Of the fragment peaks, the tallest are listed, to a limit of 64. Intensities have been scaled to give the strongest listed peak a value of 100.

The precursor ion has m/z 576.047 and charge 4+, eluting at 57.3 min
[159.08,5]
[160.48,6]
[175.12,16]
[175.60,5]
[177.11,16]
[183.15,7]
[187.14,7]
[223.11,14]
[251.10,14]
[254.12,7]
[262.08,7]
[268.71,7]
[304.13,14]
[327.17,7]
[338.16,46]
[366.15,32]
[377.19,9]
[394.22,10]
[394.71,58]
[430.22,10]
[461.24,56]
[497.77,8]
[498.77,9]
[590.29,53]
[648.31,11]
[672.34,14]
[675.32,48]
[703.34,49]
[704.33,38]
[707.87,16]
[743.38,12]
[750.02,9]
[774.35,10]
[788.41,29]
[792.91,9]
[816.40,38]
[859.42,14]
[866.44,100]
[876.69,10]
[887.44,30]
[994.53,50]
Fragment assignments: 175.12 is y1 +R, 461.24 is y5, 590.29 is y6 +E, 866.44 is y8 +YL, 994.53 is y9 +K, 497.77 is y9++, 672.34 is y12++ +SYV, 707.87 is y13++ +A, 743.38 is y14++ +A, 377.19 is b3 +YGR, 816.40 is b6 +YYI, 887.44 is b7 +A, 788.41 is a6, 159.08 is int(AS), 223.11 is int(SY-CO), 251.10 is int(SY)
Plausible peptides:
1. YGRYYIAASYVKYLESAGAR 0.90
Modified residues: none; Molecular formula: C107H157N27O30; Matched intensity: 51%; Stretches of unproven order: Y1-R3, Y4-I6, S9-V11, Y13-L14, S16-A19

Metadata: Derived from Homo sapiens. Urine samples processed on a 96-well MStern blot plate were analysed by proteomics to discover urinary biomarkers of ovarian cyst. Recorded for this sample: material: urine; method: MStern blot, Q Exactive, 75 min gradient, DDA. Fragment ions were generated by HCD.